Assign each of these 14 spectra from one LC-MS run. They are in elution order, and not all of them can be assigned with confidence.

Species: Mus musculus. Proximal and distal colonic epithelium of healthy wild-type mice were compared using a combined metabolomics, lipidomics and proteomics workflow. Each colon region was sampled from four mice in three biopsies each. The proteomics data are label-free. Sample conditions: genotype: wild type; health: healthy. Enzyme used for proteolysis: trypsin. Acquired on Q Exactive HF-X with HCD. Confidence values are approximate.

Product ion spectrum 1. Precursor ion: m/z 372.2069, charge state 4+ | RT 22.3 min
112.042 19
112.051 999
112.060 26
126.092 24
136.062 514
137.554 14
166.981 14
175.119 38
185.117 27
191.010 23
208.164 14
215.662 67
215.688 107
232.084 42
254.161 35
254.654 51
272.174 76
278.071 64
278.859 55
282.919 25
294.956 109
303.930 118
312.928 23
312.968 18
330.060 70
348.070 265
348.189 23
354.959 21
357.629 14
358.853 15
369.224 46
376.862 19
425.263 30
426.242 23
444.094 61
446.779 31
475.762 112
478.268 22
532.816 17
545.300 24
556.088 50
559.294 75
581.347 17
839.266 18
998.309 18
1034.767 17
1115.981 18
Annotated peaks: {"y(1)": 175.119, "y(2)": 272.174, "y(3)": 369.224, "y(3)++": 185.117, "y(4)": 426.242, "y(9)++": 475.762, "b(2)": 254.161, "b(11)++": 559.294, "b(9)-H2O++": 478.268}
Candidates, best first:
#1 PRPGQPRPSSGPPR - highly likely, 90%
Modifications: none | Calculated mass: 1484.7960 Da | Precursor mass error: +1.6 ppm | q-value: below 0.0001

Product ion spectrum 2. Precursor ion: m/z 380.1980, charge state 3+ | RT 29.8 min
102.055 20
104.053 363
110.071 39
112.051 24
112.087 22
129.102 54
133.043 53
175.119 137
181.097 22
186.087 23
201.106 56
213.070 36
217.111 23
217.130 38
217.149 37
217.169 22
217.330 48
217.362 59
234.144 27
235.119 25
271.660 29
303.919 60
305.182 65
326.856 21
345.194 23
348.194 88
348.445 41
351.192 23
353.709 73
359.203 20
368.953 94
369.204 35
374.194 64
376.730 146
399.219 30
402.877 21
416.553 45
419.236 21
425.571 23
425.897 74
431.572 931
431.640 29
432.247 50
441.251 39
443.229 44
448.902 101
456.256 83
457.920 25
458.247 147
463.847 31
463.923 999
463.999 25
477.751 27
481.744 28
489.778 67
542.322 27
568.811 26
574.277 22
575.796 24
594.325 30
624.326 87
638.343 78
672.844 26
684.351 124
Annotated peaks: {"y(1)": 175.119, "y(4)": 542.322, "y(4)++": 271.660, "y(6)++": 376.730, "y(7)++": 441.251, "y(8)++": 489.778, "y(8)+++": 326.856, "y(7)-H2O++": 432.247, "a(1)": 133.043, "precursor-H2O+++": 374.194, "E immonium": 102.055, "R-NH3 immonium": 112.087}
Candidates, best first:
#1 C[Carbamidomethyl]PEPIPNRR - highly likely, 90%
Modifications: carbamidomethylation on C1 | Calculated mass: 1137.5713 Da | Precursor mass error: +0.8 ppm | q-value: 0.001

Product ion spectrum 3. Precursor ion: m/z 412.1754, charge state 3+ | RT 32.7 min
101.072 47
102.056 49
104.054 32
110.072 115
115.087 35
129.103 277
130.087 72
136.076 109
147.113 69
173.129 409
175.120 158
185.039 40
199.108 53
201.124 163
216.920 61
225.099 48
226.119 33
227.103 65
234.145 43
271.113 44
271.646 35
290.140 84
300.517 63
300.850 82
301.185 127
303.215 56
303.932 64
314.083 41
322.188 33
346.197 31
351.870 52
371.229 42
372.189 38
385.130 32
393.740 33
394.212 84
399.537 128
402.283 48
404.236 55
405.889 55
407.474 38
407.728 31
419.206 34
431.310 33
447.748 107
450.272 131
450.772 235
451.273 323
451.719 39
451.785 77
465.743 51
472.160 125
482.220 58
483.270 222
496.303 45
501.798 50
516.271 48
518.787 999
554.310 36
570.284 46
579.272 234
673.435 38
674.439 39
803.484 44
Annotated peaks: {"y(1)": 175.120, "y(2)": 322.188, "y(3)": 482.220, "y(4)": 579.272, "y(4)++": 290.140, "b(2)": 225.099, "b(3)": 385.130, "b(4)": 472.160, "H immonium": 110.072}
Candidates, best first:
#1 SHC[Carbamidomethyl]SPSPC[Carbamidomethyl]FR - highly likely, 90%
Modifications: carbamidomethylation on C3 and carbamidomethylation on C8 | Calculated mass: 1233.5019 Da | Precursor mass error: +2.0 ppm | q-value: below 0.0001

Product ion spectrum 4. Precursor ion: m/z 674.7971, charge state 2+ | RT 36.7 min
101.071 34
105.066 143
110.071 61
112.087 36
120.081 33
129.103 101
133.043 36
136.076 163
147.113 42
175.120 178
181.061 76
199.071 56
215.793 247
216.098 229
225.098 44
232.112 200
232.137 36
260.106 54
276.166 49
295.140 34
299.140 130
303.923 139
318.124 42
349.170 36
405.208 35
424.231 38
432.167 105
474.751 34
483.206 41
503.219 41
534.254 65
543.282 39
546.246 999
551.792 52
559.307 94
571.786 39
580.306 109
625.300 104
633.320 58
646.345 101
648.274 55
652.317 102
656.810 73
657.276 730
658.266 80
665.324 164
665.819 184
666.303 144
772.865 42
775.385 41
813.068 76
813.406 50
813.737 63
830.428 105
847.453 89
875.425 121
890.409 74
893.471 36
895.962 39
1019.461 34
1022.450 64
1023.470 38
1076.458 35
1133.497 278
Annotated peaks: {"y(1)": 147.113, "y(3)": 349.170, "y(5)": 559.307, "y(6)": 646.345, "y(7)": 775.385, "y(8)": 890.409, "y(9)": 1019.461, "y(10)": 1076.458, "y(11)": 1133.497, "b(2)": 216.098, "y(1)-H2O": 129.103, "b(2)-NH3": 199.071, "Q immonium": 101.071}
Candidates, best first:
#1 SQGGEDESPLSDK - highly likely, 90%
Modifications: none | Calculated mass: 1347.5790 Da | Precursor mass error: +0.5 ppm | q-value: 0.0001

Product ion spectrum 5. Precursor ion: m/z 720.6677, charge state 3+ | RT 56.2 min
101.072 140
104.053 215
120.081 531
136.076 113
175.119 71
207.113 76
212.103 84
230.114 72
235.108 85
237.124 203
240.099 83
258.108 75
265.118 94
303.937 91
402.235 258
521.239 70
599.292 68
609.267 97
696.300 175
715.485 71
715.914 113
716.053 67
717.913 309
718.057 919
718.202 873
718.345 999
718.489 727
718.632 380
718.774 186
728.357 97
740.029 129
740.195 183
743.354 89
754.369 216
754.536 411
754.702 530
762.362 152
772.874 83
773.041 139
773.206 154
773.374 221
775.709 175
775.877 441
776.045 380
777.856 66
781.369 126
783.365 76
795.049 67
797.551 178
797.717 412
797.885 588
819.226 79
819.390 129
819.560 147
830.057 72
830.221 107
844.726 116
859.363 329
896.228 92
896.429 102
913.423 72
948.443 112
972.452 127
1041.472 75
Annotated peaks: {"y(6)": 609.267, "y(7)": 696.300, "y(8)": 859.363, "y(9)": 972.452, "b(2)": 235.108, "b(9)": 913.423, "b(10)": 1041.472, "b(10)++": 521.239, "a(2)": 207.113, "Q immonium": 101.072, "F immonium": 120.081, "Y immonium": 136.076}
Candidates, best first:
#1 FSPAHSTGQQFIYSGC[Carbamidomethyl]STGK - highly likely, 90%
Modifications: carbamidomethylation on C16 | Calculated mass: 2158.9742 Da | Precursor mass error: +3.3 ppm | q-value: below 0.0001

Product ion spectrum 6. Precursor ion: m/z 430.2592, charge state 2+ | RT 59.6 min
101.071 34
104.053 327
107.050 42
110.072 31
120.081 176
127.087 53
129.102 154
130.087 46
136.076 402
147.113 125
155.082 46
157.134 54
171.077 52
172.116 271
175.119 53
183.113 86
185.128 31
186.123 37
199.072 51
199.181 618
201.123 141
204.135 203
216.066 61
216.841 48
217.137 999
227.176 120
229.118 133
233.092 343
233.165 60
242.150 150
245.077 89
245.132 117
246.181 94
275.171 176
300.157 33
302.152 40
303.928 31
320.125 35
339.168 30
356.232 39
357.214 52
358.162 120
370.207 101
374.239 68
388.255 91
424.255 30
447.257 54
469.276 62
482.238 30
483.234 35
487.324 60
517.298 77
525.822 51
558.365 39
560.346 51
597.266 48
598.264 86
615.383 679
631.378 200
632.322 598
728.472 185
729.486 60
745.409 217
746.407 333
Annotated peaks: {"y(1)": 147.113, "y(2)": 246.181, "y(3)": 374.239, "y(4)": 487.324, "y(5)": 558.365, "y(6)": 615.383, "y(7)": 728.472, "b(2)": 245.132, "b(3)": 302.152, "y(1)-H2O": 129.102, "y(1)-NH3": 130.087, "y(3)-H2O": 356.232, "y(3)-NH3": 357.214, "a(2)": 217.137, "internal-LGA": 242.150, "internal-GAIQ": 370.207, "Q immonium": 101.071, "M immonium": 104.053}
Candidates, best first:
#1 MLGAIQVK - almost certain, 99%
Modifications: none | Calculated mass: 858.4997 Da | Precursor mass error: +4.8 ppm | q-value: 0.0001

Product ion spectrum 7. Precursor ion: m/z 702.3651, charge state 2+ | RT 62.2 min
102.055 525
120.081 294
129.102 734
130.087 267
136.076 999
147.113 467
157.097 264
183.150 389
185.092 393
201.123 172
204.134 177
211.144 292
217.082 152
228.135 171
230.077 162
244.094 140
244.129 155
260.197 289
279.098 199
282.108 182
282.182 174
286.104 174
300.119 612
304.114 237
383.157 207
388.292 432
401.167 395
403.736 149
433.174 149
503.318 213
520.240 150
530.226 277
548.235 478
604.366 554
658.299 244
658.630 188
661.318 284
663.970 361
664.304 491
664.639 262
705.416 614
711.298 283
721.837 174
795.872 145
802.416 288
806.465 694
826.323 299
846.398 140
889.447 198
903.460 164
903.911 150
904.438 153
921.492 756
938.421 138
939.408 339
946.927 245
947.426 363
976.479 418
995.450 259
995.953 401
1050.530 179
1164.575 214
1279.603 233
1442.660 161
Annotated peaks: {"y(1)": 147.113, "y(2)": 204.134, "y(7)": 802.416, "y(8)": 889.447, "y(9)": 976.479, "b(2)": 201.123, "y(1)-H2O": 129.102, "y(1)-NH3": 130.087, "b(3)-H2O": 282.182, "E immonium": 102.055}
Candidates, best first:
#1 LSVQSSPEC[Carbamidomethyl]IVGK - highly likely, 90%
Modifications: carbamidomethylation on C9 | Calculated mass: 1402.7126 Da | Precursor mass error: +2.2 ppm | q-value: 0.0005
Another precursor seems to contribute: IPSDTFYDNEDTTTDKLK [z=3] - b(2) 211.144, y(2) 260.197, y(3) 388.292, y(4) 503.318, y(5) 604.366, b(6) 661.318, y(6) 705.416, y(7) 806.465, y(8) 921.492, b(8) 939.408, y(9) 1050.530, y(10) 1164.575, y(11) 1279.603, y(12) 1442.660

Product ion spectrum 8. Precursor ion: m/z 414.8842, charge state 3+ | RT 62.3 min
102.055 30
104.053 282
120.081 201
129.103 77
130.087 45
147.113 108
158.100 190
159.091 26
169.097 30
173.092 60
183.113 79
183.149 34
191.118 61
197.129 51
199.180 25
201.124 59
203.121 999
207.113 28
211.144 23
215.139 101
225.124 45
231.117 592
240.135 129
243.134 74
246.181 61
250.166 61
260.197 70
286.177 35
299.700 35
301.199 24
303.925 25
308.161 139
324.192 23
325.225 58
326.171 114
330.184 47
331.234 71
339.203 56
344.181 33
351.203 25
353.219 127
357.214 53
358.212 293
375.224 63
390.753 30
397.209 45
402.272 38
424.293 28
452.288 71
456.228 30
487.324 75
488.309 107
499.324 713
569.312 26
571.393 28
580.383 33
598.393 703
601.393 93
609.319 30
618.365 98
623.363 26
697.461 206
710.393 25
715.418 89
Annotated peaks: {"y(5)": 623.363, "y(6)": 710.393, "a(2)": 191.118, "F immonium": 120.081, "W immonium": 159.091}
Candidates, best first:
#1 FAWQSPTIHR - about even, 60%
Another precursor seems to contribute: MVVPAALK [z=2] - y(1) 147.113, b(2) 231.117, y(2) 260.197, b(3) 330.184, y(3) 331.234, y(4) 402.272, y(5) 499.324, b(6) 569.312, y(6) 598.393, y(7) 697.461

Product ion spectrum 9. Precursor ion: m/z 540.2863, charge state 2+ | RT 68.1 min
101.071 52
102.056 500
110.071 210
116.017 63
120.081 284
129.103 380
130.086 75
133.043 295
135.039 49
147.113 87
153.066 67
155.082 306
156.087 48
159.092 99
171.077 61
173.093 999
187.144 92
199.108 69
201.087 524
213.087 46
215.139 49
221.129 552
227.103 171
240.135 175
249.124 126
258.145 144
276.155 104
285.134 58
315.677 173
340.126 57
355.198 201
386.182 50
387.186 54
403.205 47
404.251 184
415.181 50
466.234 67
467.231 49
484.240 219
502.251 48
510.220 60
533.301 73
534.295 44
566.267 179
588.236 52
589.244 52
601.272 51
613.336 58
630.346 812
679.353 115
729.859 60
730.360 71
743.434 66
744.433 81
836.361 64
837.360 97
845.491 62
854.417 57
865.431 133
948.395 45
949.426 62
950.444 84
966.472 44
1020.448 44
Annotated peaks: {"y(3)": 403.205, "y(4)": 566.267, "y(5)": 679.353, "y(6)": 865.431, "y(7)": 966.472, "b(2)": 215.139, "y(3)-NH3": 386.182, "a(2)": 187.144, "W immonium": 159.092}
Candidates, best first:
#1 ITWIYNNR - highly likely, 90%
Modifications: none | Calculated mass: 1078.5560 Da | Precursor mass error: +1.9 ppm | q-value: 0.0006

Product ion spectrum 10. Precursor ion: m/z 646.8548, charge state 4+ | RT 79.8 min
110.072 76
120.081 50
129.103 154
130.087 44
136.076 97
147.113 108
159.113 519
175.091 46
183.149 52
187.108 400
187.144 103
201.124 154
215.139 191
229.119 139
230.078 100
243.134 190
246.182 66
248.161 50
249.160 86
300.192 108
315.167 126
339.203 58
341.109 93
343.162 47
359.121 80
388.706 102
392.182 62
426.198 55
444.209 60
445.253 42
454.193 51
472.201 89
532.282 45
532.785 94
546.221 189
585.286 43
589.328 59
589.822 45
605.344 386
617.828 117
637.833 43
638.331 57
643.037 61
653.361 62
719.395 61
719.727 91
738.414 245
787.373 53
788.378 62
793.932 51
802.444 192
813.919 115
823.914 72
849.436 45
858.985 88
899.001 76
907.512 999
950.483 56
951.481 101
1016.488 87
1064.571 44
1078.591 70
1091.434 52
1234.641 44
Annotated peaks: {"y(1)": 147.113, "y(2)": 248.161, "y(13)++": 653.361, "y(15)++": 738.414, "y(16)++": 802.444, "y(17)++": 858.985, "y(18)++": 907.512, "y(18)+++": 605.344, "y(19)+++": 643.037, "y(22)++": 1078.591, "y(22)+++": 719.395, "b(2)": 187.108, "b(3)": 300.192, "y(1)-H2O": 129.103, "y(1)-NH3": 130.087, "y(16)-NH3++": 793.932, "y(18)-NH3++": 899.001, "a(2)": 159.113, "internal-LS": 201.124, "internal-LE-CO": 215.139, "internal-DI": 229.119, "internal-GGD": 230.078, "internal-LE": 243.134, "internal-GLSG": 315.167, "internal-PLQ": 339.203, "internal-GGDI": 343.162, "internal-EGGD": 359.121, "y(22)+++ isotope": 719.727}
Candidates, best first:
#1 SVLEGGDIPLQGLSGLKRPSSSASTK - highly likely, 90%
Modifications: none | Calculated mass: 2583.3868 Da | Precursor mass error: +1.3 ppm | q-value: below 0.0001

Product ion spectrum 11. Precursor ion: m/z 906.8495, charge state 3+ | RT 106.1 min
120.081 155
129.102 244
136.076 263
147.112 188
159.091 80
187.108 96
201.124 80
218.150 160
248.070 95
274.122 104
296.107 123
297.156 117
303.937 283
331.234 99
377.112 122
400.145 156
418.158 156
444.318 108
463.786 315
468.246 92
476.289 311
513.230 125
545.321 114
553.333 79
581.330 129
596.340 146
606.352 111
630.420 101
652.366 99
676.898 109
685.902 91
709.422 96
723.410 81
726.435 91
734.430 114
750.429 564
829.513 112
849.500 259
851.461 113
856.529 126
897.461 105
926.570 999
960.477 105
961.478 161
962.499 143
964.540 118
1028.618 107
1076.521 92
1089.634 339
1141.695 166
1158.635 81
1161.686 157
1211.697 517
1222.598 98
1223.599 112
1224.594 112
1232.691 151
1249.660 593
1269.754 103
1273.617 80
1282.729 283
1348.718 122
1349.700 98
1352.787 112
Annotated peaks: {"y(1)": 147.112, "y(2)": 218.150, "y(3)": 331.234, "y(4)": 444.318, "y(6)": 630.420, "y(8)": 829.513, "y(9)": 926.570, "y(9)++": 463.786, "y(10)": 1089.634, "y(10)++": 545.321, "y(11)": 1249.660, "y(12)": 1348.718, "b(4)": 476.289, "b(8)": 856.529, "b(10)": 1028.618, "b(11)": 1141.695, "b(13)": 1269.754, "b(14)++": 685.902, "y(1)-H2O": 129.102, "y(2)-NH3": 201.124, "b(14)-H2O": 1352.787, "b(14)-H2O++": 676.898, "b(15)-H2O++": 726.435, "internal-SV": 187.108, "internal-PAQ": 297.156, "internal-PLGLAT": 553.333, "internal-PAQSVI": 596.340, "Y immonium": 136.076}
Candidates, best first:
#1 KIAYPLGLATLGATVC[Carbamidomethyl]YPAQSVIIAK - almost certain, 99%
Modifications: carbamidomethylation on C16 | Calculated mass: 2717.5190 Da | Precursor mass error: +2.8 ppm | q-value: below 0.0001

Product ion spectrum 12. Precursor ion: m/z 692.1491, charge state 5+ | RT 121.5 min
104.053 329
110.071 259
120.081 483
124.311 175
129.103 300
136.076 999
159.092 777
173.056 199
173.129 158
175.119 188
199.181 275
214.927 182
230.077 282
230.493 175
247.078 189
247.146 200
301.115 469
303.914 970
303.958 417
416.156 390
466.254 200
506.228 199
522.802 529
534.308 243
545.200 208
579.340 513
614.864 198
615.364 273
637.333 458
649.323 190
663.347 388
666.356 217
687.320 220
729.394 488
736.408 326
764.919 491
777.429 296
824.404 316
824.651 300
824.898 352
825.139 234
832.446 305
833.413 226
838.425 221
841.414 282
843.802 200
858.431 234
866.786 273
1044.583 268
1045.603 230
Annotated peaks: {"y(1)": 175.119, "y(6)": 832.446, "y(7)++": 466.254, "y(8)": 1044.583, "y(8)++": 522.802, "y(9)++": 579.340, "y(10)++": 614.864, "y(12)++": 729.394, "y(13)++": 764.919, "y(19)+++": 736.408, "b(2)": 230.077, "b(3)": 416.156, "b(4)": 545.200, "internal-ADN": 301.115, "H immonium": 110.071, "F immonium": 120.081, "Y immonium": 136.076, "W immonium": 159.092, "y(10)++ isotope": 615.364}
Candidates, best first:
#1 NDWETTIENFHVVETLADNAIIVYQTHKR - highly likely, 90%
Modifications: none | Calculated mass: 3455.7110 Da | Precursor mass error: -0.5 ppm | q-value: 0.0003

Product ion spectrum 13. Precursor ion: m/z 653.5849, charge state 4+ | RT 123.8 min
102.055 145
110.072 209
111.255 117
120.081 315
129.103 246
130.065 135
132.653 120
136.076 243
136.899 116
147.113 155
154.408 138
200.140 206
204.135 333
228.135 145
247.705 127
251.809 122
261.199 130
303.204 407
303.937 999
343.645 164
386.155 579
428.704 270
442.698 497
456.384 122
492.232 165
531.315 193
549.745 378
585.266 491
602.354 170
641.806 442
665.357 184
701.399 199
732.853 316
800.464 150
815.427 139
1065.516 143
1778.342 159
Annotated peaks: {"y(1)": 147.113, "y(2)": 204.135, "y(3)": 303.204, "y(5)": 531.315, "y(6)": 602.354, "y(12)++": 665.357, "b(6)++": 386.155, "b(7)++": 442.698, "b(8)++": 492.232, "b(9)++": 549.745, "b(10)++": 585.266, "b(11)++": 641.806, "y(1)-H2O": 129.103, "b(13)-H2O++": 732.853, "internal-IN-CO": 200.140, "internal-IN": 228.135, "E immonium": 102.055, "H immonium": 110.072, "Y immonium": 136.076}
Candidates, best first:
#1 MREC[Carbamidomethyl]HGLVDALVTYINHALDVGK - almost certain, 99%
Modifications: carbamidomethylation on C4 | Calculated mass: 2610.3047 Da | Precursor mass error: +2.2 ppm | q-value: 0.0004

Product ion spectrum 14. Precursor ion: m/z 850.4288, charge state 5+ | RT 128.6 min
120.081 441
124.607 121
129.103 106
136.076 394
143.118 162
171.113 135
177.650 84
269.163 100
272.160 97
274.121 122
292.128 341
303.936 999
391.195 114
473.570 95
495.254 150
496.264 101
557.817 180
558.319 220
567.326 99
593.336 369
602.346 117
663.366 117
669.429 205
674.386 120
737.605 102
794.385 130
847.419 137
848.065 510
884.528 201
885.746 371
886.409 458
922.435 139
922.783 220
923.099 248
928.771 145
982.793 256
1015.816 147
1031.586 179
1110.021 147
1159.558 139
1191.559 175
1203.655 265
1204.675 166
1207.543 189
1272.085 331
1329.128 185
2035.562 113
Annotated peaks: {"y(2)": 269.163, "y(4)": 495.254, "y(7)": 847.419, "y(10)": 1207.543, "y(19)++": 1110.021, "y(20)++": 1191.559, "y(21)+++": 848.065, "y(22)+++": 885.746, "y(24)+++": 982.793, "y(25)+++": 1015.816, "b(2)": 171.113, "b(6)": 674.386, "b(8)": 884.528, "b(9)": 1031.586, "b(11)": 1203.655, "b(11)++": 602.346, "b(10)-H2O++": 557.817, "b(10)-NH3++": 558.319, "b(11)-H2O++": 593.336, "a(2)": 143.118, "internal-TAV": 272.160, "internal-IC[Carbamidomethyl]": 274.121, "internal-YQ": 292.128, "internal-DKF": 391.195, "F immonium": 120.081, "Y immonium": 136.076}
Candidates, best first:
#1 GLLDKFPLFTAVYQIC[Carbamidomethyl]YEGRPVTQMLSC[Carbamidomethyl]LQSHPEHI - highly likely, 90%
Modifications: carbamidomethylation on C16 and carbamidomethylation on C28 | Calculated mass: 4247.1006 Da | Precursor mass error: +1.6 ppm | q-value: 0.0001